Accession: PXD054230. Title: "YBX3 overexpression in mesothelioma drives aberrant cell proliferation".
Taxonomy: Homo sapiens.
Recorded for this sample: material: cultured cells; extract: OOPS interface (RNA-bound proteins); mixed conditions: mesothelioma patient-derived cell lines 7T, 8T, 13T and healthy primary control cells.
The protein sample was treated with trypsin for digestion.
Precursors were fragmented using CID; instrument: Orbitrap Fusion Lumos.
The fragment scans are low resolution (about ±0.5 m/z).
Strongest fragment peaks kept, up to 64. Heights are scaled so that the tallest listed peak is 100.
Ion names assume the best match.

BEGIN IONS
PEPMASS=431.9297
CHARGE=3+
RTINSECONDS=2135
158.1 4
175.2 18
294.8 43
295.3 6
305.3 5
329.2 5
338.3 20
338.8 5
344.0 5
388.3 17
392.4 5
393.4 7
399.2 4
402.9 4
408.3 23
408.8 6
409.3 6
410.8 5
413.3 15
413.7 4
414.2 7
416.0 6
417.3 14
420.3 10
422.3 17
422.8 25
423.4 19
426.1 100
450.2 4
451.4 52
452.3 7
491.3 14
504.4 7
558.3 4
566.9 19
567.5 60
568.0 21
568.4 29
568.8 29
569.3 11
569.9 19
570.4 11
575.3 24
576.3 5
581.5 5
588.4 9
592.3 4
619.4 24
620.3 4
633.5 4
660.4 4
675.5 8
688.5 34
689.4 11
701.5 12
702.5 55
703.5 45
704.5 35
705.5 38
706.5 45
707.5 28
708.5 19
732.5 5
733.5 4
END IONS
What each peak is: 294.8: y2^2+; 392.4: b1; 413.3: b6-H2O^2+; 422.3: b6^2+; 423.4: y5^2+; 426.1: p-H2O^3+; 451.4: y1; 452.3: y1 iso1; 588.4: y2; 706.5: b5
Peptide: [+304.2071]-SGSAVHK[+304.2071]
Match confidence: very likely
Chemical formula: C44[13C]14H98N12[15N]4O16; Monoisotopic mass: 1292.7698 Da; Error: -1.9 ppm; Matched intensity: 28%; Protein match: U3 small nucleolar RNA-associated protein 4 homolog (UTP4, Q969X6); Precursor neutral mass: 1292.767 Da